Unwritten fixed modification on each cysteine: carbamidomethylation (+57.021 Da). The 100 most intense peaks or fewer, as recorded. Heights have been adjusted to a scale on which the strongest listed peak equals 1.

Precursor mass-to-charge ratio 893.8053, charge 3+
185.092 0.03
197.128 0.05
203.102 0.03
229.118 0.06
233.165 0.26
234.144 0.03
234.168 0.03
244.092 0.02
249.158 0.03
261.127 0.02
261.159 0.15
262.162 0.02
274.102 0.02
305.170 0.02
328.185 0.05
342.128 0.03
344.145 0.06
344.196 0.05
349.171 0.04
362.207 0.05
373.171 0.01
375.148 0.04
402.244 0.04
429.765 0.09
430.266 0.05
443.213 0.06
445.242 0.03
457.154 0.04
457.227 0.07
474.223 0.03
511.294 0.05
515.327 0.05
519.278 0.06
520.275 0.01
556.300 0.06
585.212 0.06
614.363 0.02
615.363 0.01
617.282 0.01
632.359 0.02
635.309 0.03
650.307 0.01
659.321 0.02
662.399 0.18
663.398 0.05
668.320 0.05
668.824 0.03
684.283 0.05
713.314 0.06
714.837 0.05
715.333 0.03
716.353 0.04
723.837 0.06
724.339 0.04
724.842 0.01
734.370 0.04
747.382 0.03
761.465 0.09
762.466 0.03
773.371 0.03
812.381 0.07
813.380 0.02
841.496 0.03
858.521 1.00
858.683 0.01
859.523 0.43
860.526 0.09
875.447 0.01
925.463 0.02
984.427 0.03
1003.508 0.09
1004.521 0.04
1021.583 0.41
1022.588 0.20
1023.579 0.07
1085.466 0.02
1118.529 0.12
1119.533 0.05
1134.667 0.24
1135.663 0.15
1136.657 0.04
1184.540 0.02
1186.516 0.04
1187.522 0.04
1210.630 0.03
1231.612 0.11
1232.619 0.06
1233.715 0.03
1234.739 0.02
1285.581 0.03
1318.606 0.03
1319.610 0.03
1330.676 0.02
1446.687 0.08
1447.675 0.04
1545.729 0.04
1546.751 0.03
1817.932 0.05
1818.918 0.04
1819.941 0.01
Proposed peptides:
- FLTTGDVKPEDDQVLYPVFLNLR: firm
PTMs: none; Precursor mass error: -0.6 ppm; Backbone bonds with an ion: 15 of 22; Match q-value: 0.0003
Fragment ions:
mz,ion
858.521,y7
859.523,y7 13C
1021.583,y8
233.165,a2
1134.667,y9
1022.588,y8 13C
662.399,y5
261.159,b2
1135.663,y9 13C
761.465,y6
860.526,y7 13C2
429.765,y7++
1446.687,b13
585.212,internal-PEDDQ
723.837,b13++
430.266,y7++ 13C
362.207,b3
714.837,b13-H2O++
663.398,y5 13C
344.196,b3-H2O
511.294,y8++
1817.932,y15
684.283,internal-PEDDQV
197.128,internal-PV
515.327,y4
375.148,internal-TTGD
734.370,b7
724.339,b13++ 13C
1545.729,b14
1136.657,y9 13C2
716.353,b7-H2O
457.154,internal-PEDD
402.244,y3
1233.715,y10
715.333,b13-H2O++ 13C
445.242,b4-H2O
773.371,b14++
185.092,internal-TT-H2O
1318.606,b12
841.496,y7-NH3
762.466,y6 13C
342.128,internal-PED
234.168,a2 13C
1319.610,b12 13C
203.102,internal-TT
635.309,b6
244.092,internal-DQ
274.102,internal-TGD
262.162,b2 13C
373.171,internal-TGDV
724.842,b13++ 13C2
617.282,b6-H2O
520.275,b5
Looks chimeric with: LDLDVLDGAQDLGLDSK, charge 2, m/z 893.96; its peaks: b2 229.118, y2 234.144, y3 349.171, b4 457.227, y5 519.278, b5 556.300, y6 632.359, y7 747.382, y8 875.447, y10 1003.508, y11 1118.529, y12 1231.612, y13 1330.676

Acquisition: Source species: Verticillium dahliae JR2. Sample conditions: strain: JR2; material: mycelium; medium: simulated xylem medium (liquid); time: 2 days. Proteins were proteolysed with trypsin. MS/MS on Q Exactive HF, fragmentation by HCD.